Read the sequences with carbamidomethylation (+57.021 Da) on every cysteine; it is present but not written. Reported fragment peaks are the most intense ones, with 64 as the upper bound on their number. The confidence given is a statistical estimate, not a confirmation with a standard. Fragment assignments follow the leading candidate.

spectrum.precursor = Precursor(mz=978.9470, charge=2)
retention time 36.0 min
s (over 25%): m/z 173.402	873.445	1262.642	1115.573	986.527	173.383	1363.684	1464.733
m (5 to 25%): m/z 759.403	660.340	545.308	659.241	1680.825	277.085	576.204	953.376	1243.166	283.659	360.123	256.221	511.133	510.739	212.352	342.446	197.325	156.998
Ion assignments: 277.085 is b2; 360.123 is b3-H2O; 545.308 is y4; 576.204 is b5-H2O; 660.340 is y5; 759.403 is y6; 873.445 is y7; 986.527 is y8; 1115.573 is y9; 1262.642 is y10; 1363.684 is y11; 1464.733 is y12; 1680.825 is y14
Call: EM(ox)TDTTFELNVDQLER [very strong]
Molecular formula: C81H129N21O33S; Mass error: +0.6 ppm

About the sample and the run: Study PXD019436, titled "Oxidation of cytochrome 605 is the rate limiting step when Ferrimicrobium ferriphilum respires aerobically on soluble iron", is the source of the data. The sample was prepared from Ferrimicrobium acidiphilum DSM 19497. Sample conditions: run type: fraction series; strain: DSM 19497; material: cells; fraction: basic reverse phase fraction 06. Digestion protease: trypsin. Setup: Orbitrap Fusion, HCD.